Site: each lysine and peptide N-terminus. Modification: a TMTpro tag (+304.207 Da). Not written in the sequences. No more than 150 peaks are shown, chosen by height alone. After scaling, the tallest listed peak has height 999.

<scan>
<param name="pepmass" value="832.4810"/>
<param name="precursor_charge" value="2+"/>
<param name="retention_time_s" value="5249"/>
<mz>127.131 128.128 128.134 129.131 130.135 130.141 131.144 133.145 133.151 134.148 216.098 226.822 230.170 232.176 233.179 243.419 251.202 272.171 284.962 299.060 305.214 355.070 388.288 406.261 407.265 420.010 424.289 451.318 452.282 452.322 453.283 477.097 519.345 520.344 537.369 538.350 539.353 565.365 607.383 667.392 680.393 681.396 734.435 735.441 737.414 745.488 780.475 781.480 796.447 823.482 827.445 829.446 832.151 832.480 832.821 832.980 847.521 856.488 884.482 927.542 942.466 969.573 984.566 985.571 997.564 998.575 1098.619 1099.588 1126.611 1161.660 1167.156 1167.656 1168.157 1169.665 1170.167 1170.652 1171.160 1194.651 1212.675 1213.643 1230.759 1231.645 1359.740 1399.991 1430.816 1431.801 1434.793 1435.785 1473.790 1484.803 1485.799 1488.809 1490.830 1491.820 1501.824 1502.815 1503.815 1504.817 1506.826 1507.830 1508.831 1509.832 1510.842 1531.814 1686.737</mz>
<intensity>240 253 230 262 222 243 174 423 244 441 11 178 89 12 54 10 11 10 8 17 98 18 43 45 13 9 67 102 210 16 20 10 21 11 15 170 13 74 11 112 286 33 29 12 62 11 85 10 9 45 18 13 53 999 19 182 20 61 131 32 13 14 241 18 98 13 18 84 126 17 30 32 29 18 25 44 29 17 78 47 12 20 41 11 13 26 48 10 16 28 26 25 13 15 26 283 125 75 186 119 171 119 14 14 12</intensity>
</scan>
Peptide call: FLDGFLESK
Confidence in the match: confident
Mods: only the fixed ones; Molecular formula: C66[13C]14H124N12[15N]4O21; Theoretical neutral mass: 1662.9478 Da; Precursor error: -0.2 ppm; Explained intensity: 71%; Bonds covered: 8 of 8; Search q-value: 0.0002; Protein match: Serine aminopeptidase S33 domain-containing protein (Bd3128, Q6MIM6); Location: 275-283; Organism: Bdellovibrio bacteriovorus; Residues whose order the peaks leave open: none
Marked peaks:
832.480: precursor++
134.148: reporter
133.145: reporter
680.393: b3
129.131: reporter
128.128: reporter
133.151: reporter
130.141: reporter
984.566: y6
127.131: reporter
128.134: reporter
130.135: reporter
452.282: b1
832.980: precursor++ isotope
131.144: reporter
538.350: y2
884.482: b5
1126.611: b7
667.392: y3
451.318: y1
305.214: cleaved tag
997.564: b6
780.475: y4
1099.588: y7
1212.675: y8
565.365: b2
424.289: a1
737.414: b4
856.488: a5
1213.643: b8
681.396: b3 isotope
927.542: y5
453.283: b1 isotope
985.571: y6 isotope
1098.619: a7
452.322: y1 isotope
537.369: a2
969.573: a6
539.353: y2 isotope
998.575: b6 isotope
781.480: y4 isotope

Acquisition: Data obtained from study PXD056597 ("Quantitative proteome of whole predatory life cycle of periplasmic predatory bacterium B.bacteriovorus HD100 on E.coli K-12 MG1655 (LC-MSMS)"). The specimen is from Bdellovibrio bacteriovorus HD100. Sample conditions: strain: HD100 and K-12 MG1655; material: cell pellet; genotype: wild type; medium: Ca/HEPES buffer. The proteins had been digested by trypsin. Mass spectrometer used: Orbitrap Fusion Lumos.